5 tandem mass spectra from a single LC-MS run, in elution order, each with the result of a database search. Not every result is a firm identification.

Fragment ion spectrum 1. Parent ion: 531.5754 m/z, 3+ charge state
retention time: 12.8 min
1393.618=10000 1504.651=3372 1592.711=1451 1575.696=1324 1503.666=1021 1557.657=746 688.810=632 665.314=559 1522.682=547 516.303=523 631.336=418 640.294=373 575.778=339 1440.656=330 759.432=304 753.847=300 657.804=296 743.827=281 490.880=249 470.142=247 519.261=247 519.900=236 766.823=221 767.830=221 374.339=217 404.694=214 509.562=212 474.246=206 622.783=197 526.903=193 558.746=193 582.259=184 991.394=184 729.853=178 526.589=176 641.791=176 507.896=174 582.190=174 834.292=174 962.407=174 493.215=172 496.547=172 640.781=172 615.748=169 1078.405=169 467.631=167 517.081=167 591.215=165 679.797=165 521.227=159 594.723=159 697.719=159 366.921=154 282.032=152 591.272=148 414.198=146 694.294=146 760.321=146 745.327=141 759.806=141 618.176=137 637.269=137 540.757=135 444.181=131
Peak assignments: 631.336 is y5, 759.432 is y6 +K, 575.778 is y9++ +DM[+15.9949]E, 640.294 is y10++ +E, 1393.618 is y11 +N, 507.896 is y12+++ +Q, 834.292 is b7, 962.407 is b8 +K, 688.810 is y11-NH3++, 1503.666 is y12-H2O, 1504.651 is y12-NH3, 1592.711 is precursor
Hits: {"AQNEDM[+15.9949]EKDLQQK": "85%"}
Formula: C63H105N19O27S; Matched intensity: 60%; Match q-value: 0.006

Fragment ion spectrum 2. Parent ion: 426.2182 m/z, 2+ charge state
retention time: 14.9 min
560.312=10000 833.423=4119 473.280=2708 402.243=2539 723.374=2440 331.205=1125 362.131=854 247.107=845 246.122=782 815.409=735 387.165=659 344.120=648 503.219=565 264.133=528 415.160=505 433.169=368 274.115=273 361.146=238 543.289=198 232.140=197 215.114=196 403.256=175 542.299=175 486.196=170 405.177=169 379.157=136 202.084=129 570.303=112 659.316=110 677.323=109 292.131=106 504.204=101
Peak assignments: 232.140 is y2 +GR, 331.205 is y3 +V, 402.243 is y4 +A, 473.280 is y5 +A, 560.312 is y6 +S, 723.374 is y7 +Y, 292.131 is b2 +QY, 379.157 is b3 +S, 677.323 is b7, 215.114 is y2-NH3, 542.299 is y6-H2O, 543.289 is y6-NH3, 274.115 is b2-H2O, 361.146 is b3-H2O, 362.131 is b3-NH3, 433.169 is b4-NH3, 503.219 is b5-H2O, 504.204 is b5-NH3, 659.316 is b7-H2O, 264.133 is a2
Hits: {"QYSAAVGR": "99%"}
Formula: C36H58N12O12; Matched intensity: 72%; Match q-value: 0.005

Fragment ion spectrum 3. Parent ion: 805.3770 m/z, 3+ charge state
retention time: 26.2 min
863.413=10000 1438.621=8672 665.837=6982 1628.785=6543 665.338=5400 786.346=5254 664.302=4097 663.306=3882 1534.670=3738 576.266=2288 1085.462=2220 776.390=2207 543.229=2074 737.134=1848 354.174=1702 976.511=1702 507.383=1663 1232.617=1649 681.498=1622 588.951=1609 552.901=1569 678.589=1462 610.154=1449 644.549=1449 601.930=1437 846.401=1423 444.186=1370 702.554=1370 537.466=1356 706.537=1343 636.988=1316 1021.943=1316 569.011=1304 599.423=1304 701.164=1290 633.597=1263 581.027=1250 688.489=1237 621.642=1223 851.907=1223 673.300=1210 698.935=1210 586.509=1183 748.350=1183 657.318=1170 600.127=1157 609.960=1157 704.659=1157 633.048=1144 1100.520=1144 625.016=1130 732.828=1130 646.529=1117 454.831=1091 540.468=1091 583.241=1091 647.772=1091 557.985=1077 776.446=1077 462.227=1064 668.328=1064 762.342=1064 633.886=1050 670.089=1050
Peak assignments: 462.227 is y4, 576.266 is y5 +N, 663.306 is y6 +S, 776.390 is y7 +I, 863.413 is y8 +S, 976.511 is y9 +I, 1232.617 is y11 +QQ, 665.338 is y12++ +P, 1628.785 is y15 +PDS, 444.186 is b4, 786.346 is b7 +LDN, 1085.462 is b10 +PDS, 1438.621 is b13 +PQQ, 846.401 is y8-NH3, 1534.670 is b14-NH3, 354.174 is internal PQQ, 665.837 is y12++ M+1
Hits: {"M[+15.9949]APQLDNPDSPQQISISNSEAR": "90%"}
Formula: C98H160N30O39S; Matched intensity: 51%; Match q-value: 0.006

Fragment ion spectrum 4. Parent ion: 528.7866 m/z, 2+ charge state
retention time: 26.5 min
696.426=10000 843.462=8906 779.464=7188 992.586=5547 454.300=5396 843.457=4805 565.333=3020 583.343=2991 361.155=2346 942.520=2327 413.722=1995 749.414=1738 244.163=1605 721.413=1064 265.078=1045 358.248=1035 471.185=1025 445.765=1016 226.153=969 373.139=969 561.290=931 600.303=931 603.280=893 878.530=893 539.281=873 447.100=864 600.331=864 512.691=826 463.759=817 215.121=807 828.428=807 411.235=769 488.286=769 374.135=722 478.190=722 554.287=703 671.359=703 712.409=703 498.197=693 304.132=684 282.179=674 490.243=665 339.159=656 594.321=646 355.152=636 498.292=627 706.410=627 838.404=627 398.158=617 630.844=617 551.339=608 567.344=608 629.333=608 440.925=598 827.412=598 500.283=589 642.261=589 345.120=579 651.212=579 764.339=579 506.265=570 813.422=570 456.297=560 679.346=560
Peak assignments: 244.163 is y2 +PK, 454.300 is y4 +PL, 583.343 is y5 +E, 696.426 is y6 +I, 843.462 is y7 +M[+15.9949], 942.520 is y8 +V, 500.283 is y9++ +G, 361.155 is b4, 603.280 is b6 +IE, 813.422 is b8 +PL, 226.153 is y2-H2O, 565.333 is y5-H2O, 779.464 is y7-CH4SO, 413.722 is y7-NH3++, 878.530 is y8-CH4SO, 539.281 is b6-CH4SO, 749.414 is b8-CH4SO, 304.132 is internal GVM[+15.9949]
Hits: {"GGVM[+15.9949]IEPLPK": "99%"}
Formula: C47H81N11O14S; Matched intensity: 55%; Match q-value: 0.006

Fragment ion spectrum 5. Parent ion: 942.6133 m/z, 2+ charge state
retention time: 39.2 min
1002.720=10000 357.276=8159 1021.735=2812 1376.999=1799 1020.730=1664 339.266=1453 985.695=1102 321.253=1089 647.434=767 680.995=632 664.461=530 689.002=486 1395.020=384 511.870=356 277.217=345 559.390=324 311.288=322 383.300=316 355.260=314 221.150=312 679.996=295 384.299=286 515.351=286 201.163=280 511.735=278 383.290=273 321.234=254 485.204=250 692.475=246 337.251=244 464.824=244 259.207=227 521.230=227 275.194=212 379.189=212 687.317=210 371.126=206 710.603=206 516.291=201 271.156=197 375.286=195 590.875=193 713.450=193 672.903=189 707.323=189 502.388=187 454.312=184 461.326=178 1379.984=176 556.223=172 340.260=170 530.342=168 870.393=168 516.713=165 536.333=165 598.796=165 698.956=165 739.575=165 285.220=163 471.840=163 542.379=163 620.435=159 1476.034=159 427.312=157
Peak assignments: nothing assigned
Hits: none found

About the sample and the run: organism=Mus musculus. Sample conditions: health: AL amyloidosis; material: heart; extract: purified amyloid fibrils. Cleaved with trypsin. These spectra were measured on timsTOF Pro 2.